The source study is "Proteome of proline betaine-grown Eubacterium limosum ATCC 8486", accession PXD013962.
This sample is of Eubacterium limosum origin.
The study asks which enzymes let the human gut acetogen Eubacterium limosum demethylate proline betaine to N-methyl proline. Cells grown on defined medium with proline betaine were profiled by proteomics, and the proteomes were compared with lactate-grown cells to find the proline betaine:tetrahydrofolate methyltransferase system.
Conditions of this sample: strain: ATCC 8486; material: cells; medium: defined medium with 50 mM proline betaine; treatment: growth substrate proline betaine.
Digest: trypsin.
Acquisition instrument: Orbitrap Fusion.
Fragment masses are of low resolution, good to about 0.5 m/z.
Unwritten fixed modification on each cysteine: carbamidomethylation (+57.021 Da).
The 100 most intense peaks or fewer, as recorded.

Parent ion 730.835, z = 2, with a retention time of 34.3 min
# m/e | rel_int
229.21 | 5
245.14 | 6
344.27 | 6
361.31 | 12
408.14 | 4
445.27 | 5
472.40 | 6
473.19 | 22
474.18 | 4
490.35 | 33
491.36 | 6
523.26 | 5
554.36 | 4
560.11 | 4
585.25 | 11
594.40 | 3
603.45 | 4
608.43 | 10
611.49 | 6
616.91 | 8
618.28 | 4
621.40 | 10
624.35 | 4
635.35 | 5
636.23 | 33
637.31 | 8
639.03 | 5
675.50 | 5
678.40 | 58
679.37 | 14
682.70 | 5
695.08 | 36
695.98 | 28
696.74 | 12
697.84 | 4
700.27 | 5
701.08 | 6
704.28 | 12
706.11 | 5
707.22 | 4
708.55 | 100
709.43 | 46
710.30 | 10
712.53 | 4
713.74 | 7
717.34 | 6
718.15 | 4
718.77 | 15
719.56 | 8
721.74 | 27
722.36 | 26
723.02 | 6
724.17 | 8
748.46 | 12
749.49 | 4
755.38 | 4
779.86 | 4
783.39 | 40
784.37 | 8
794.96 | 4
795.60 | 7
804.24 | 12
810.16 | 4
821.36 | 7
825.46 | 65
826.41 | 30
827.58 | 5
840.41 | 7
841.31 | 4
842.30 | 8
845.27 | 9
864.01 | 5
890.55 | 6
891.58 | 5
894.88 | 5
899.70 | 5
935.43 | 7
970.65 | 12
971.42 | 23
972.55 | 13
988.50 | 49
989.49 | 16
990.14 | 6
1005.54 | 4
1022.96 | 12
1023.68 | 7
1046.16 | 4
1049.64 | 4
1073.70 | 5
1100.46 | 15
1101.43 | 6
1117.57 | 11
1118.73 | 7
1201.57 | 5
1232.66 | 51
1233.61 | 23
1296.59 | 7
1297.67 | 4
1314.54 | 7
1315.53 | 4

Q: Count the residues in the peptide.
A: Number of residues: 12.

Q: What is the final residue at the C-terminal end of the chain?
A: Residue: lysine (K).

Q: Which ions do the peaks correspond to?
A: [(825.46, "y7"), (678.40, "y6"), (1232.66, "y10"), (988.50, "y8"), (783.39, "b6"), (490.35, "y4"), (636.23, "b5"), (826.41, "y7 isotope"), (721.74, "precursor-H2O^2+"), (1233.61, "y10 isotope"), (971.42, "b8"), (473.19, "b4"), (989.49, "y8 isotope"), (1100.46, "b9"), (679.37, "y6 isotope"), (972.55, "b8 isotope"), (361.31, "y3"), (1117.57, "y9"), (621.40, "y5"), (637.31, "b5 isotope"), (784.37, "b6 isotope"), (1118.73, "y9 isotope"), (1296.59, "b11-H2O"), (1314.54, "b11"), (840.41, "b7"), (1101.43, "b9 isotope"), (472.40, "y4-H2O"), (491.36, "y4 isotope"), (1201.57, "b10"), (445.27, "a4"), (229.21, "b2"), (841.31, "b7 isotope"), (603.45, "y5-H2O"), (474.18, "b4 isotope"), (755.38, "a6"), (1297.67, "b11-H2O isotope"), (618.28, "b5-H2O"), (1315.53, "b11 isotope")]

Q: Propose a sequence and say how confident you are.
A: DIDEYFGMETLK - confident

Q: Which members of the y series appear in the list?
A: y3, y4, y5, y6, y7, y8, y9 and y10.

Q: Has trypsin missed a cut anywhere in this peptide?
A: None present.

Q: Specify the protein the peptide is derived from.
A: Small ribosomal subunit protein uS9 (rpsI, A0AAC9W2T3), residues 34 to 45.